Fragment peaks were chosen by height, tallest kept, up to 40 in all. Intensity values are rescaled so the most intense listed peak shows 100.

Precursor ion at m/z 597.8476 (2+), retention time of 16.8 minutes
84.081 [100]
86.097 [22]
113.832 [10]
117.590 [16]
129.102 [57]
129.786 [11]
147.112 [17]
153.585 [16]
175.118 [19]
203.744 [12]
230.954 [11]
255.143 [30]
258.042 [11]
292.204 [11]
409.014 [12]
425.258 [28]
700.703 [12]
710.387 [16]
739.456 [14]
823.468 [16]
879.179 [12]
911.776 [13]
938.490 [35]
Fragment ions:
- 84.08: imm. K-NH3
- 938.49: y8
- 425.26: y3
- 86.10: imm. L/I
- 175.12: y1
- 823.47: y7
- 710.39: y6
Proposed peptide: KKDLGLDHIR [very strong, 99%]
Modified residues: none; Calculated monoisotopic mass: 1193.6881 Da; Cleavages seen: 5 of 9; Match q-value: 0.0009; Source protein: Probable cytosol aminopeptidase (pepA, A0A0K2G6Y2); Order taken from the database: G5-D7, H8-I9

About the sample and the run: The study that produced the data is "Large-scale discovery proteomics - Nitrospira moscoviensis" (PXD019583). The sample originates from Nitrospira moscoviensis. Conditions of this sample: run type: fraction series; strain: M-1; genome: NZ_CP011801.1; material: cells; medium: NOB mineral salts medium with nitrite; setting: membrane bioreactor, steady state; extract: soluble protein fraction, high pH reversed-phase fractionated; fraction: high pH fraction 3. Cleavage enzyme: trypsin. Instrument for these spectra: Q Exactive.